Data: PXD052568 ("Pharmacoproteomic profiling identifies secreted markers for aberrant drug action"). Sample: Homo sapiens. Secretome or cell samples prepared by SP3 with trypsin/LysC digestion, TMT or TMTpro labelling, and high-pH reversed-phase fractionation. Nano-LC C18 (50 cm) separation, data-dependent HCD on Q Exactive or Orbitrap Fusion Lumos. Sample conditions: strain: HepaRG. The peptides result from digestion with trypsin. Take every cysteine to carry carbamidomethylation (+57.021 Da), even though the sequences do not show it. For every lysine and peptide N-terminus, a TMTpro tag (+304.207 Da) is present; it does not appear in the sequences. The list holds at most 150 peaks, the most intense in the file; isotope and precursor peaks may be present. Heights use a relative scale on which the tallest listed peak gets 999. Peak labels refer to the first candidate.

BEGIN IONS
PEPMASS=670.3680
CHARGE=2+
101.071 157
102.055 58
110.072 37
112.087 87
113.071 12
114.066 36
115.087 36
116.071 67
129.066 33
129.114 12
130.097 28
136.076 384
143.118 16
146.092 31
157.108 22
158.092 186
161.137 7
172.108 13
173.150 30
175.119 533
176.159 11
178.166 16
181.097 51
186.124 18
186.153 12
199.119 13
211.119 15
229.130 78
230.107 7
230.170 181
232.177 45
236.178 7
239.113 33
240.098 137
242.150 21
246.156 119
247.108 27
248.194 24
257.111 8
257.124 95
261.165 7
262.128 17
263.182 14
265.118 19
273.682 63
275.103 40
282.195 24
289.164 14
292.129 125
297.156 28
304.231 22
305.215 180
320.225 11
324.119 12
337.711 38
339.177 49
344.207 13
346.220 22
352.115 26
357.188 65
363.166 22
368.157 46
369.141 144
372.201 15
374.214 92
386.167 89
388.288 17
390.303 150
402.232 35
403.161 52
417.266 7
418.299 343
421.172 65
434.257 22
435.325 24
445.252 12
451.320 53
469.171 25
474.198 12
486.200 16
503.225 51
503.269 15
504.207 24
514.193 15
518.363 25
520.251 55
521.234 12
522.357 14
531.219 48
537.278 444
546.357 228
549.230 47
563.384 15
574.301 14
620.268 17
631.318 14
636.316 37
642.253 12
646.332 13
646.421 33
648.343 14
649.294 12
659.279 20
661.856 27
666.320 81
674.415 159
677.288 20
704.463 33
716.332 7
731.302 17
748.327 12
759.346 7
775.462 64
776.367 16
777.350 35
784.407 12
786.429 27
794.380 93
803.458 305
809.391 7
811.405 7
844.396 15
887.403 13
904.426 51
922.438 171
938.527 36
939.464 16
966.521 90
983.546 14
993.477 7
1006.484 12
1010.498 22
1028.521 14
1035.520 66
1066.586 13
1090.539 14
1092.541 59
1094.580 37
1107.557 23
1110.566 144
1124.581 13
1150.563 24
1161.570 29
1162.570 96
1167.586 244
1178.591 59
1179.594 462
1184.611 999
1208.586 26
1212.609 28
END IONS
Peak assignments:
- 175.119: y1 +R
- 246.156: y2 +A
- 374.214: y3 +Q
- 537.278: y4 +Y
- 666.320: y5 +E
- 794.380: y6 +Q
- 922.438: y7 +Q
- 418.299: b1 +L
- 546.357: b2 +Q
- 674.415: b3 +Q
- 803.458: b4 +E
- 966.521: b5 +Y
- 1094.580: b6 +Q
- 157.108: y1-H2O
- 158.092: y1-NH3
- 229.130: y2-NH3
- 357.188: y3-NH3
- 520.251: y4-NH3
- 649.294: y5-NH3
- 776.367: y6-H2O
- 777.350: y6-NH3
- 904.426: y7-H2O
- 786.429: b4-NH3
- 390.303: a1
- 518.363: a2
- 646.421: a3
- 775.462: a4
- 938.527: a5
- 1066.586: a6
- 661.856: precursor-NH3++
- 257.124: internal QQ
- 292.129: internal YQ
- 363.166: internal YQA
- 368.157: internal QQE-H2O
- 386.167: internal QQE
- 403.161: internal QEY-H2O
- 421.172: internal QEY
- 549.230: internal QQEY
- 101.071: Imm-Q
- 102.055: Imm-E
- 112.087: Imm-R-NH3
- 129.114: Imm-R
- 136.076: Imm-Y
- 305.215: intact tag
Potential peptides:
* LQQEYQAR (very high)
Molecular formula: C52[13C]7H95N15[15N]2O18 | Theoretical neutral mass: 1338.7217 Da | Matched intensity: 52% | Neutral mass: 1338.721 Da